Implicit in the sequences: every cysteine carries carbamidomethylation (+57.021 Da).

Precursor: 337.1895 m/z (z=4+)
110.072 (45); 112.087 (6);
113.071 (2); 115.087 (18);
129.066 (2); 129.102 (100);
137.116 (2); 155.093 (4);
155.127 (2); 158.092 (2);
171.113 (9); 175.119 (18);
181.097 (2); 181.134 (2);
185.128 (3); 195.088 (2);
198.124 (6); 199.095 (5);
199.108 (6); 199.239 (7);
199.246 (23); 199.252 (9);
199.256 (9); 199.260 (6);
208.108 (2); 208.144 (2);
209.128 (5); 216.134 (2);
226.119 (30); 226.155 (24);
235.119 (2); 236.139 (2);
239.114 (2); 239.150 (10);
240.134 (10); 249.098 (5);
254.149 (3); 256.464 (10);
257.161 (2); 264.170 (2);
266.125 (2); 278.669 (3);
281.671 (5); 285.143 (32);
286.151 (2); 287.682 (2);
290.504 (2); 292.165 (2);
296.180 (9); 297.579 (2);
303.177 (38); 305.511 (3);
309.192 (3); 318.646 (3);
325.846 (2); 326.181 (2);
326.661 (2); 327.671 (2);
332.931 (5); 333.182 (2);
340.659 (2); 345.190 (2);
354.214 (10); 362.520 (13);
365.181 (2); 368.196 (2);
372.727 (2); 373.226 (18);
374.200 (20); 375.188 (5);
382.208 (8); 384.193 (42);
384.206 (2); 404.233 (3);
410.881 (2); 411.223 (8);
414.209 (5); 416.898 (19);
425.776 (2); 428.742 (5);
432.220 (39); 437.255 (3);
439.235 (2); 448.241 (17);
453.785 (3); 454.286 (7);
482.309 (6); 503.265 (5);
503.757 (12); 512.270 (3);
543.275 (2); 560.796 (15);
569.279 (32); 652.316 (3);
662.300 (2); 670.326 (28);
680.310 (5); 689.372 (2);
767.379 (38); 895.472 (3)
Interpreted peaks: {"175.119": "y1", "303.177": "y2", "432.220": "y3", "569.279": "y4", "285.143": "y4^2", "670.326": "y5", "767.379": "y6", "384.193": "y6^2", "256.464": "y6^3", "895.472": "y7", "448.241": "y7^2", "512.270": "y8^2", "560.796": "y9^2", "374.200": "y9^3", "416.898": "y10^3", "226.155": "b2", "305.511": "b8^3", "158.092": "y1-NH3", "286.151": "y2-NH3", "414.209": "y3-H2O", "652.316": "y5-H2O", "326.661": "y5-H2O^2", "375.188": "y6-H2O^2", "439.235": "y7-H2O^2", "503.265": "y8-H2O^2", "503.757": "y8-NH3^2", "208.144": "b2-H2O", "209.128": "b2-NH3", "281.671": "b5-NH3^2", "332.931": "prec-NH3^4", "171.113": "int(PT-CO)", "181.097": "int(PT-H2O)", "198.124": "int(PQ-CO)", "199.108": "int(PT)", "226.119": "int(PQ)", "239.114": "int(TH)", "257.161": "int(QK)", "354.214": "int(KPQ)", "482.309": "int(KPQK)", "689.372": "int(PQKPTH)", "110.072": "immonium H", "112.087": "immonium R-NH3", "333.182": "prec-NH3^4 M+1"}
First choice: PKPQKPTHEQR, almost certain
Calculated monoisotopic mass: 1344.7262 Da
Precursor error: +2.0 ppm
Share of listed intensity explained: 61%
Cleavages seen: 10 of 10
Taxon: Homo sapiens
Measured neutral mass: 1344.729 Da
Order not fixed by the main ion series: none

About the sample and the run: In terms of species, the sample is from Homo sapiens. Conditions of this sample: strain: HEK293; material: cells; method: SILAC labelling; fraction: 01. enzyme=trypsin. Fragment ions were generated by HCD.